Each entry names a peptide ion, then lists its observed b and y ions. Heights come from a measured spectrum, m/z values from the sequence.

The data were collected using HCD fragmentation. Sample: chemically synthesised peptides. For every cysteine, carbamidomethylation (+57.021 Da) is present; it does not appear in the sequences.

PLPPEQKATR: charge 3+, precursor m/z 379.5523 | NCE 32
175.119	10	y1+
211.144	14	b2+
276.167	5	y2+
302.182	1	y5++
308.197	1	b3+
347.204	20	y3+
366.704	2	y6++
405.250	2	b4+
415.230	82	y7++
463.756	100	y8++
475.299	15	y4+
603.357	24	y5+
732.400	19	y6+
829.453	60	y7+

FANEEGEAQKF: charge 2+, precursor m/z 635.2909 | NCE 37
166.086	11	y1+
219.113	77	b2+
294.181	100	y2+
333.156	29	b3+
422.240	14	y3+
462.198	7	b4+
493.277	29	y4+
591.241	2	b5+
622.320	5	y5+
648.262	2	b6+
679.341	29	y6+
808.384	15	y7+
937.426	8	y8+
1051.469	12	y9+
1122.506	7	y10+

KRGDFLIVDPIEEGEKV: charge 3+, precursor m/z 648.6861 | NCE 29
118.086	3	y1+
246.181	8	y2+
285.203	2	b2+
359.206	33	b6++
415.748	62	b7++
432.245	13	y4+
450.737	73	y8++
457.252	6	b4+
465.282	17	b8++
508.251	15	y9++
522.795	59	b9++
561.288	13	y5+
571.322	4	b10++
604.320	7	b5+
627.864	3	b11++
690.330	25	y6+
717.404	70	b6+
803.415	12	y7+
830.488	46	b7+
849.938	3	b15++
900.467	100	y8+
929.557	15	b8+
1015.494	53	y9+
1044.584	27	b9+
1114.563	28	y10+
1227.647	4	y11+

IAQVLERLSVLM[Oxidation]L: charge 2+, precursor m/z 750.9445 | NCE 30
132.102	27	y1+
185.128	36	b2+
279.137	100	y2+
313.187	76	b3+
392.221	44	y3+
412.255	20	b4+
491.290	11	y4+
694.403	64	y12++
810.483	18	b7+
847.507	18	y7+
923.567	18	b8+
976.550	40	y8+
1010.599	40	b9+
1089.634	56	y9+
1109.668	76	b10+
1188.702	27	y10+
1222.752	76	b11+